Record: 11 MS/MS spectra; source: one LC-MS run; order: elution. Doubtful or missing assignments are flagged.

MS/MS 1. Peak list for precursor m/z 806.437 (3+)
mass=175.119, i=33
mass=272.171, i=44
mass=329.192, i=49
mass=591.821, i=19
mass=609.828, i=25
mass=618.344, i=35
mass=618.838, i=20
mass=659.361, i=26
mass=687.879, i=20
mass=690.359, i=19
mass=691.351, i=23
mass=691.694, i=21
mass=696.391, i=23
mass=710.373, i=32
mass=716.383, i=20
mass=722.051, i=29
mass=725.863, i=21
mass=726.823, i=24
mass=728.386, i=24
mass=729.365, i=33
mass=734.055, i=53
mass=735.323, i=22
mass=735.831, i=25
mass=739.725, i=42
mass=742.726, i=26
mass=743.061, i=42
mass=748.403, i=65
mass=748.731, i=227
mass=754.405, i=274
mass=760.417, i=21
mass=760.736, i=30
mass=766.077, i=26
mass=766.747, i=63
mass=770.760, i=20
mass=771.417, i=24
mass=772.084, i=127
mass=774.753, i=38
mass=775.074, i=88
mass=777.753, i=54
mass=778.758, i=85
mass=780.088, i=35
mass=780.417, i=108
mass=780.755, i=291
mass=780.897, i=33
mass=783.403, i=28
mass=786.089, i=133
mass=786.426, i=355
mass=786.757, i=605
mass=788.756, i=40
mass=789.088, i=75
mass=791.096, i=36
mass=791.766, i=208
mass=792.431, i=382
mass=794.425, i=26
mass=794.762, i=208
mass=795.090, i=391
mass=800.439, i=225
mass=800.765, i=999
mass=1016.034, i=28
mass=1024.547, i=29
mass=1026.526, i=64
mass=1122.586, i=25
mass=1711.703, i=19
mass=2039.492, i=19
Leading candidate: none found
Precursor neutral mass: 2416.289 Da

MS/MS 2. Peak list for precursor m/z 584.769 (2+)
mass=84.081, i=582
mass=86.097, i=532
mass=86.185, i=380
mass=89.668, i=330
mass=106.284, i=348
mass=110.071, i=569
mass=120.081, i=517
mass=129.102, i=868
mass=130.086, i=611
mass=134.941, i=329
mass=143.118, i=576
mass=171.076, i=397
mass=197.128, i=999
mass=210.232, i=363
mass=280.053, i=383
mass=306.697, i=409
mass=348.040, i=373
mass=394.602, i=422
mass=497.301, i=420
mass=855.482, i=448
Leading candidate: none found
Precursor neutral mass: 1167.523 Da

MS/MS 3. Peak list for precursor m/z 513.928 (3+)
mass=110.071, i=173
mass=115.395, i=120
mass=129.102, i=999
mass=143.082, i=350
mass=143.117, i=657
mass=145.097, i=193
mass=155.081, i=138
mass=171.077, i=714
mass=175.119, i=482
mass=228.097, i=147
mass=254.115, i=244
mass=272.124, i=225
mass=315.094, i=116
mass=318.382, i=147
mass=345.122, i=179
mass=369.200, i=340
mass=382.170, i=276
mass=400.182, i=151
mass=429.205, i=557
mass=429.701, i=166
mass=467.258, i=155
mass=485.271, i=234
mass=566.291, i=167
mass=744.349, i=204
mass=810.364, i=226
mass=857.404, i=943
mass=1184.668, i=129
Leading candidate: none found
Precursor neutral mass: 1538.762 Da

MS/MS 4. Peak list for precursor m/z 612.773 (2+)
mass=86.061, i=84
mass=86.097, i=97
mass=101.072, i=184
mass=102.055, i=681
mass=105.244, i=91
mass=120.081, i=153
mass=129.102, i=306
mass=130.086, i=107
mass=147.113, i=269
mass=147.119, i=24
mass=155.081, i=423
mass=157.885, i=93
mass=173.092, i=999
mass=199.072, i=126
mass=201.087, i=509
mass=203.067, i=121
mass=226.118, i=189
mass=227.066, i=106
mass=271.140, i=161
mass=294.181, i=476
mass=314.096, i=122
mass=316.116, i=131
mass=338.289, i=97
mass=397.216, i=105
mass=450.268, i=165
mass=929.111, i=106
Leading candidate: AEDSEENGVFK
Chance of being right: 90%
Other candidates: n/a
Mods: none; Precursor neutral mass: 1223.531 Da
Assignments: 147.11 y1 +K | 294.18 y2 +F | 450.27 y4 +GV | 201.09 b2 +AE | 316.12 b3 +D | 129.10 y1-H2O | 130.09 y1-NH3 | 173.09 a2 | 203.07 int. DS | 271.14 int. NGV | 102.06 immonium E | 120.08 immonium F

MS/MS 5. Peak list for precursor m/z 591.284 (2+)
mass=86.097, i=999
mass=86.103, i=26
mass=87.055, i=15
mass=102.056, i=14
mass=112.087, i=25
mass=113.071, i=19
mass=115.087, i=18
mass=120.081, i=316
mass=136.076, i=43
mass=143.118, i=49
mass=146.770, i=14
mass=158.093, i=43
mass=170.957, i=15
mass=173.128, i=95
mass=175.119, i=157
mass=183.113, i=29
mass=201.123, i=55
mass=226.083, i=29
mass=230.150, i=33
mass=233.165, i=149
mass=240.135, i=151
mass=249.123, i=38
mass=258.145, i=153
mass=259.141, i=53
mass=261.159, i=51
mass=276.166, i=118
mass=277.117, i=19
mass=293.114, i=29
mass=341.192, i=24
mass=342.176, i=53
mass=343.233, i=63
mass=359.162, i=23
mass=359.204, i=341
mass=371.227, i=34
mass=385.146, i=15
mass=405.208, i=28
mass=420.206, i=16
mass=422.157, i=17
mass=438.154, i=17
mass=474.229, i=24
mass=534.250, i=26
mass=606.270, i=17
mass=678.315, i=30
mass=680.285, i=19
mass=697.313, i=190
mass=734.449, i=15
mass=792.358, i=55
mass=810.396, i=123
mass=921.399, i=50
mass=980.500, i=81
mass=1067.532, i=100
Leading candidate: IFENGFDPSR
Chance of being right: 90%
Other candidates: n/a
Mods: none; Precursor neutral mass: 1180.553 Da
Assignments: 175.12 y1 +R | 359.20 y3 +PS | 474.23 y4 +D | 678.32 y6 +GF | 792.36 y7 +N | 921.40 y8 +E | 261.16 b2 +IF | 158.09 y1-NH3 | 341.19 y3-H2O | 342.18 y3-NH3 | 233.17 a2 | 249.12 int. FE-CO | 277.12 int. FE | 86.10 immonium L/I | 87.06 immonium N | 102.06 immonium E | 112.09 immonium R-NH3 | 120.08 immonium F
Likely co-fragmented peptide: ISGLIYEETR (2+), giving 201.12 b2 | 258.15 b3 | 276.17 y2 | 371.23 b4 | 405.21 y3 | 534.25 y4 | 697.31 y5 | 810.40 y6 | 980.50 y8 | 1067.53 y9

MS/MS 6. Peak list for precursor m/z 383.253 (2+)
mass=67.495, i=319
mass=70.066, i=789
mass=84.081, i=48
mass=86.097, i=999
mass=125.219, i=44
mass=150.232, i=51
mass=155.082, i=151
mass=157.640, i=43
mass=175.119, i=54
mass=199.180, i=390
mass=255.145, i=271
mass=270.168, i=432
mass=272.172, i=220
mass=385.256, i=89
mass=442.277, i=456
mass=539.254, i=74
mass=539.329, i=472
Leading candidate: LIPGIPR
Chance of being right: 95%
Other candidates: n/a
Mods: none; Precursor neutral mass: 764.491 Da
Assignments: 175.12 y1 +R | 272.17 y2 +P | 385.26 y3 +I | 442.28 y4 +G | 539.33 y5 +P | 270.17 y5++ | 255.15 y2-NH3 | 199.18 a2 | 155.08 int. PG | 70.07 immonium P | 86.10 immonium L/I

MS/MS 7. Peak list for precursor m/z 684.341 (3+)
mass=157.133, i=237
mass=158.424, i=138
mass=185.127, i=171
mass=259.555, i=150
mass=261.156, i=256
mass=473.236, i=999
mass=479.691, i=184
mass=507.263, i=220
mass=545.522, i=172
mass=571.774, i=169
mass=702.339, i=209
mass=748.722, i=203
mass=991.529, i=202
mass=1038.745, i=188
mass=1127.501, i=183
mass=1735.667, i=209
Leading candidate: LAYKNWETEITTQPDGGK
Chance of being right: 60%
Other candidates: another sequence or form - 40%
Precursor neutral mass: 2050.001 Da
Assignments: 261.16 y3 +GGK | 473.24 y5 +PD | 702.34 y7 +TQ | 185.13 b2 +LA | 157.13 a2

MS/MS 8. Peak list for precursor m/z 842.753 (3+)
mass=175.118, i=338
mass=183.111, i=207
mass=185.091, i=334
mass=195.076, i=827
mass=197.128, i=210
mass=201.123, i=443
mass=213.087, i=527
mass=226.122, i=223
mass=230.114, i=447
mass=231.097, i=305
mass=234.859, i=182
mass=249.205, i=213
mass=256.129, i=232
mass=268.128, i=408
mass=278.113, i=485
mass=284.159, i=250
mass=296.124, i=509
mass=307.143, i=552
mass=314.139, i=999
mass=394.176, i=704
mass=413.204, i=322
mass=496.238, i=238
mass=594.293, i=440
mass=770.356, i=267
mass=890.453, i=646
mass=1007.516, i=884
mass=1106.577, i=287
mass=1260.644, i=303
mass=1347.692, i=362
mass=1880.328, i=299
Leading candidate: ETTVTQSPASLSM(ox)AVGEKVSISC(cam)K
Chance of being right: 90%
Other candidates: n/a
Mods: oxidation on M13 and carbamidomethylation on C23; Precursor neutral mass: 2525.237 Da
Assignments: 307.14 y2 +C(cam)K | 394.18 y3 +S | 594.29 y5 +SI | 1007.52 y9 | 1106.58 y10 +V | 890.45 y17++ | 231.10 b2 +ET | 1347.69 y13-CH4SO | 213.09 b2-H2O | 314.14 b3-H2O | 413.20 b4-H2O | 183.11 int. TV-H2O | 185.09 int. SP | 201.12 int. TV | 230.11 int. TQ | 256.13 int. SPA

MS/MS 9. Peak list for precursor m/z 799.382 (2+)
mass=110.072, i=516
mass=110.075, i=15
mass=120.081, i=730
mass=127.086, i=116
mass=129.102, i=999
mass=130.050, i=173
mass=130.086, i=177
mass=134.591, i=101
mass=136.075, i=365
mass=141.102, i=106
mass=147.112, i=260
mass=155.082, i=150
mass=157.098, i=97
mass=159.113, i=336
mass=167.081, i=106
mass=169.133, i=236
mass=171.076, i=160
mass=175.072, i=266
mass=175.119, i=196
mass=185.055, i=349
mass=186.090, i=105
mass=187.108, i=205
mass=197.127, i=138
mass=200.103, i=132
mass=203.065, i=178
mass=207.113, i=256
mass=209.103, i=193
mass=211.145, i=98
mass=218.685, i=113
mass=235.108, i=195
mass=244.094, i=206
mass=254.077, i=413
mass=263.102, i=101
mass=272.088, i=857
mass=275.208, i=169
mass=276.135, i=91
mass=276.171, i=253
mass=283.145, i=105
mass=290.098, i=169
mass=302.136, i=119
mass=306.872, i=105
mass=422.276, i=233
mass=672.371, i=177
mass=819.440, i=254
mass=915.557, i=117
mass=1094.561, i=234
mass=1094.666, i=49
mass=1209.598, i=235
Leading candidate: DSSVDFQFSYFKK
Chance of being right: 99%
Other candidates: n/a
Mods: none; Precursor neutral mass: 1596.749 Da
Assignments: 147.11 y1 +K | 275.21 y2 +K | 422.28 y3 +F | 672.37 y5 +SY | 819.44 y6 +F | 1094.56 y8 +FQ | 1209.60 y9 +D | 203.07 b2 +DS | 290.10 b3 +S | 129.10 y1-H2O | 130.09 y1-NH3 | 185.06 b2-H2O | 272.09 b3-H2O | 175.07 a2 | 159.11 int. SV-CO | 187.11 int. SV | 207.11 int. FS-CO | 235.11 int. FS | 263.10 int. DF | 276.14 int. FQ | 276.17 int. FK | 302.14 int. SVD | 120.08 immonium F | 136.08 immonium Y

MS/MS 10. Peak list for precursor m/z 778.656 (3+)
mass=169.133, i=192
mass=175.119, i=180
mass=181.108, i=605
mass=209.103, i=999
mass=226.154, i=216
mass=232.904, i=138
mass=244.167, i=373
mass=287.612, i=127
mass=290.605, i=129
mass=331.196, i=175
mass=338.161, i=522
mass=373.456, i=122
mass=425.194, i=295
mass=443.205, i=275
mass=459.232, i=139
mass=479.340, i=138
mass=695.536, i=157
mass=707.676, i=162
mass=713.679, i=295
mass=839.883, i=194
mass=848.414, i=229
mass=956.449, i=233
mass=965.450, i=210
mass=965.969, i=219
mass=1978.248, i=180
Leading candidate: not identified
Precursor neutral mass: 2332.946 Da

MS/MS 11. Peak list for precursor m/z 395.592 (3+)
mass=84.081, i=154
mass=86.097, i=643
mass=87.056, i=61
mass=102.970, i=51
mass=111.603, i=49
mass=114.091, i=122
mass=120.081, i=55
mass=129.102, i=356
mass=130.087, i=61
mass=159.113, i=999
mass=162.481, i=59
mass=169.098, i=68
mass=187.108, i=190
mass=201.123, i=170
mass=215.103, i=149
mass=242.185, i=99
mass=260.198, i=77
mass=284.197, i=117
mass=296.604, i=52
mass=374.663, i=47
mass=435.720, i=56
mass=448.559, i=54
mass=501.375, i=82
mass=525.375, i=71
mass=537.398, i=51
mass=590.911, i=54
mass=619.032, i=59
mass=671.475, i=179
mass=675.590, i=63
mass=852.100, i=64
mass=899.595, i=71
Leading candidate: SVVDIGLIKLK
Chance of being right: 90%
Other candidates: n/a
Mods: none; Precursor neutral mass: 1183.754 Da
Assignments: 260.20 y2 +LK | 501.38 y4 +IK | 671.48 y6 +GL | 899.60 y8 +DI | 187.11 b2 +SV | 129.10 y1-H2O | 130.09 y1-NH3 | 242.19 y2-H2O | 169.10 b2-H2O | 159.11 a2 | 215.10 int. VD | 284.20 int. IGL | 84.08 immonium K-NH3 | 86.10 immonium L/I

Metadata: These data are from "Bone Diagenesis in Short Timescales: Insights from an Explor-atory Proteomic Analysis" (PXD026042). The sample under study is from Rattus rattus. Exploratory bottom-up proteomics of rat limb bones to see how post-mortem conditions affect bone protein decay over short forensic timescales. Whole carcasses and excised fleshed limbs were exposed on a plastic surface, and defleshed bones were buried in soil. Samples were retrieved at intervals over 28 weeks, with 0-week controls. Bone decalcified in 10% formic acid; the insoluble pellet was extracted with guanidine hydrochloride, buffer-exchanged, reduced, alkylated, trypsin-digested and C18-desalted; nanoLC-MS/MS on a Q Exactive Plus with a top-10 DDA method. The sample was digested using trypsin.